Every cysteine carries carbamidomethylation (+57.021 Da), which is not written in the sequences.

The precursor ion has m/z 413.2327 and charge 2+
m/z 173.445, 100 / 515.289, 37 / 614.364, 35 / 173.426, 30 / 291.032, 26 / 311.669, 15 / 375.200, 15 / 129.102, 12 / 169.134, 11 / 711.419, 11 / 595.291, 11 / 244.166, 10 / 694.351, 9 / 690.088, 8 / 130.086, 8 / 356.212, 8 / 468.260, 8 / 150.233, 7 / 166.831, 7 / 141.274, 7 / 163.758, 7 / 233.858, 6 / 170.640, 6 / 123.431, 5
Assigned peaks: y2 244.166 | y4 515.289 | y5 614.364 | y6 711.419 | y6 2+ 356.212 | y1-H2O 129.102 | y1-NH3 130.086 | PVDR internal 468.260
Proposed peptides: {"NPVDRPK": 0.99}
PTMs: none; Error: +0.5 ppm; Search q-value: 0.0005; From protein: Ensconsin (Map7, O88735); Protein positions: 267-273; Measured neutral mass: 824.451 Da; Order taken from the database: D4-R5, P6-K7

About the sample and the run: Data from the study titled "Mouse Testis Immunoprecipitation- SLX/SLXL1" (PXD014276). Origin (species): Mus musculus. Recorded for this sample: material: testis lysate; treatment: SLX/SLXL1 antibody immunoprecipitation. Proteolysis was carried out with trypsin. The data were collected using HCD fragmentation.